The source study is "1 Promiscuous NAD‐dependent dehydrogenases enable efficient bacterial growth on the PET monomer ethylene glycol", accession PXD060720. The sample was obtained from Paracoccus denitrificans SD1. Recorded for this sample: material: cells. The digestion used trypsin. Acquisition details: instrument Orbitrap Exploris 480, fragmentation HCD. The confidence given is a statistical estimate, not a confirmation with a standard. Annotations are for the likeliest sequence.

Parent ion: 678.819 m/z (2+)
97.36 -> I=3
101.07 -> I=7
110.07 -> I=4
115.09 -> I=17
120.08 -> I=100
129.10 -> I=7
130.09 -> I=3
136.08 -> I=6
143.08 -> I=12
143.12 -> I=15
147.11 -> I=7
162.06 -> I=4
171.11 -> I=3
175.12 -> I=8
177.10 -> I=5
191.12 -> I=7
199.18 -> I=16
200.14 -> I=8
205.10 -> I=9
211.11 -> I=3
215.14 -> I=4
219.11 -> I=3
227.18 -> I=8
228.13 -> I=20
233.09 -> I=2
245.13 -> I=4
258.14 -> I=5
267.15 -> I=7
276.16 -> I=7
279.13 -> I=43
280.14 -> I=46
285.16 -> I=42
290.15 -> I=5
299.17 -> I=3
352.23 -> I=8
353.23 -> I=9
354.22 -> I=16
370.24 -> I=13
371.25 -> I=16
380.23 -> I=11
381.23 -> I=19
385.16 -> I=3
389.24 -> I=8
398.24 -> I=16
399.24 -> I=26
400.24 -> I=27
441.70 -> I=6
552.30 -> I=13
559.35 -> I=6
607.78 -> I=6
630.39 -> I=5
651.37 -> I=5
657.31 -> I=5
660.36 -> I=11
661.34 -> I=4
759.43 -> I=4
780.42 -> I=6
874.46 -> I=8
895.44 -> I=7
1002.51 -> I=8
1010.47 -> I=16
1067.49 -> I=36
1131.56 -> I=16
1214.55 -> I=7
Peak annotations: y1 +K at 147.11 | y2 +E at 276.16 | y3 +I at 389.24 | y4 +Y at 552.30 | y5 +V at 651.37 | y6 +E at 780.42 | y7 +D at 895.44 | y8 +N[Deamidated] at 1010.47 | y9 +G at 1067.49 | y10 +F at 1214.55 | y10²⁺ at 607.78 | b2 +AA at 143.08 | b3 +F at 290.15 | y1-H2O at 129.10 | y1-NH3 at 130.09 | y2-H2O at 258.14 | a2 at 115.09 | imm. F at 120.08 | imm. Y at 136.08
Peptide matches:
1. AAFGN[Deamidated]DEVYIEK: 99%
Mods: deamidation on N5; Calculated mass: 1355.6245 Da; Cleavages seen: 10 of 11; From protein: Biotin carboxylase (Pden_1271, A1B1I2); Protein positions: 190-201; Protein's organism: Paracoccus denitrificans; Neutral mass: 1355.623 Da; Order not shown by the fragments: none